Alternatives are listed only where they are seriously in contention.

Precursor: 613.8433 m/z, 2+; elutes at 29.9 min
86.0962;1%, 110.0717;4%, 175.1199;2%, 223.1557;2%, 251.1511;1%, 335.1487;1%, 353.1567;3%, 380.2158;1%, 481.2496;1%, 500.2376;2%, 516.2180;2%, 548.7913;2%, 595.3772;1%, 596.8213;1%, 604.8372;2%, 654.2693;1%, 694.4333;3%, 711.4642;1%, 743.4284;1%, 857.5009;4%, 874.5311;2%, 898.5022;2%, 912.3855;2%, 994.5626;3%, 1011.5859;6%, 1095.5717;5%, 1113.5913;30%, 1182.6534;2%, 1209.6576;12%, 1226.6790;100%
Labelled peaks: 86.0962 = L/I immonium, 110.0717 = H immonium, 335.1487 = b3-18, 353.1567 = b3, 516.2180 = b4, 595.3772 = y5-17, 604.8372 = precursor-18(2+), 694.4333 = y6-17, 711.4642 = y6, 857.5009 = y7-17, 874.5311 = y7, 994.5626 = y8-17, 1011.5859 = y8, 1095.5717 = b9, 1226.6790 = precursor
First choice: NTHYVAPRRL
ID confidence: 0.50
Not ruled out: NTHYVAPRRI (confidence 0.35)

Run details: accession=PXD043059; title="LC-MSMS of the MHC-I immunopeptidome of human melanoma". The sample was taken from Homo sapiens. Sample conditions: extract: MHC class I immunoprecipitated peptides. Was there a digestion step? No, the peptides were measured without protease treatment. These spectra were measured on orbitrap.